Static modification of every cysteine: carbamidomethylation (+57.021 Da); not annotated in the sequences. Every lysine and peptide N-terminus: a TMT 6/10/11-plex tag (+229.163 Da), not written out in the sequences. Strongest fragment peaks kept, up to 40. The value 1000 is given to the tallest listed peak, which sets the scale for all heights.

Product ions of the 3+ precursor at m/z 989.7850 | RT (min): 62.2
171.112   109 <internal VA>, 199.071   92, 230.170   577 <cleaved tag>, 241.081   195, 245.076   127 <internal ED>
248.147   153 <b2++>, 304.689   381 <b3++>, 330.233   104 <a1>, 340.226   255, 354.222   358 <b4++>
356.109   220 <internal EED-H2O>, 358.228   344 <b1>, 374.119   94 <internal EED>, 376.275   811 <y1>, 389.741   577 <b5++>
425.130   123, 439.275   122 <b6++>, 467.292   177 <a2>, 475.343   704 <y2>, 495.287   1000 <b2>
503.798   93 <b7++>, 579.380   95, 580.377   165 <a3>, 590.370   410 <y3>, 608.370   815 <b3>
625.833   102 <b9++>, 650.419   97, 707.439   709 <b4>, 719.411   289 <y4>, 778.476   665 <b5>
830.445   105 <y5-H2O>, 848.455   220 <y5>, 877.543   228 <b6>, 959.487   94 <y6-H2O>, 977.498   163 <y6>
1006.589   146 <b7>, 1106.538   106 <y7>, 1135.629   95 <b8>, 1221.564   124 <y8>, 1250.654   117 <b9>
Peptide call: QHLVAVEEDAES(+79.97)EDEEEEDVK
Estimated confidence: 0.99
Mods: phosphorylation on S12; Molecular formula: C115[13C]8H194N27[15N]2O53P; Theoretical neutral mass: 2966.3323 Da; Precursor error: +0.3 ppm; Bonds covered: 17 of 20; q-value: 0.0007; Neutral mass: 2966.333 Da; Specificity: one end was not made by the enzyme

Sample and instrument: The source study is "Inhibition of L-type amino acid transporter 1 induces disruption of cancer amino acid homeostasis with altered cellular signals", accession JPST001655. Sample from Homo sapiens. The sample: material: biliary tract cancer cells; strain: KKU-100; time: 30 min; extract: Fe(III)-IMAC phosphopeptide enrichment. The peptides come from proteins digested with trypsin. MS used: Q Exactive.